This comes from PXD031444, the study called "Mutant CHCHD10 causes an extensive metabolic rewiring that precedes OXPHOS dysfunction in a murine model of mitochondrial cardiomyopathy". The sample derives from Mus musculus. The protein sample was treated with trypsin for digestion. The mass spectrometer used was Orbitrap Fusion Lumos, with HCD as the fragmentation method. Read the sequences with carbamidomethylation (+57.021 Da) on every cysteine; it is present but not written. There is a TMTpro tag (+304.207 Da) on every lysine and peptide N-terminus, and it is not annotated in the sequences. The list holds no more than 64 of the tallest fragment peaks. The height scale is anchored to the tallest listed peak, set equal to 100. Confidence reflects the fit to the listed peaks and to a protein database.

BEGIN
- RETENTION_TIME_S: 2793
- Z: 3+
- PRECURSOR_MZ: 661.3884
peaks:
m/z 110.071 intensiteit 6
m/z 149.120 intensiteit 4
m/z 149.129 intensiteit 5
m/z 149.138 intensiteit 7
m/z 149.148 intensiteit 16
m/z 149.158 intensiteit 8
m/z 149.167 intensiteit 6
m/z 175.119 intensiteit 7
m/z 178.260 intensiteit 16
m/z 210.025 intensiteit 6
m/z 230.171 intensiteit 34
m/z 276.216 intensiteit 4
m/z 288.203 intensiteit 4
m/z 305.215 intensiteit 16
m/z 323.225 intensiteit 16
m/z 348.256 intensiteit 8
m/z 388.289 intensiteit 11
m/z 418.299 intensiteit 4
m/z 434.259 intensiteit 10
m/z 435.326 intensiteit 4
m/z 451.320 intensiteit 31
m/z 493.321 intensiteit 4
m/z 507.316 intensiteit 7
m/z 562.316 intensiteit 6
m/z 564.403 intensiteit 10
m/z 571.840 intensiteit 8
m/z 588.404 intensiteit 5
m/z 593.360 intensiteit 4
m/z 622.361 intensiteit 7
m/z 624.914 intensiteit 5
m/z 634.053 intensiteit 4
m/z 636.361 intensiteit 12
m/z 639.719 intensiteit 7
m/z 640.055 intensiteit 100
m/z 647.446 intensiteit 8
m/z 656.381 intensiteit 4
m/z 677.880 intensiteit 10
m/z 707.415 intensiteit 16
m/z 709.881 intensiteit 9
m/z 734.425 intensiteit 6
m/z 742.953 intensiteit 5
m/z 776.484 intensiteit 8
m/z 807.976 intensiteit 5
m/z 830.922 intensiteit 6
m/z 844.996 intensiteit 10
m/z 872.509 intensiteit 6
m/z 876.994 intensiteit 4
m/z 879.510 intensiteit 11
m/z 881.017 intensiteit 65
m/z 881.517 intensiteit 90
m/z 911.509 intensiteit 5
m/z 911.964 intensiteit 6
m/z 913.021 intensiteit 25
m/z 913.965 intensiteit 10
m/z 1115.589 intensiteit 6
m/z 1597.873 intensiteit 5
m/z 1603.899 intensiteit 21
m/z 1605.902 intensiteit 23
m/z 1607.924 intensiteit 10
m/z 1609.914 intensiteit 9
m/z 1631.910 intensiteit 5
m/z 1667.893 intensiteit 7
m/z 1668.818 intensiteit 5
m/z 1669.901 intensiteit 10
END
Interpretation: EKFEEM[+15.9949]IK
Certainty: 90%
Molecular formula: C71[13C]21H151N13[15N]6O25S | Calculated monoisotopic mass: 1981.1376 Da | Bond coverage: 6 of 7 | Observed mass: 1981.143 Da | Residues whose order the peaks leave open: K2-F3
What each peak is:
451.320 → y(1)+
564.403 → y(2)+
434.259 → b(1)+
507.316 → b(3)++
571.840 → b(4)++
636.361 → b(5)++
709.881 → b(6)++
647.446 → y(3)-CH4SO+
776.484 → y(4)-CH4SO+
640.055 → precursor-CH4SO+++
305.215 → whole tag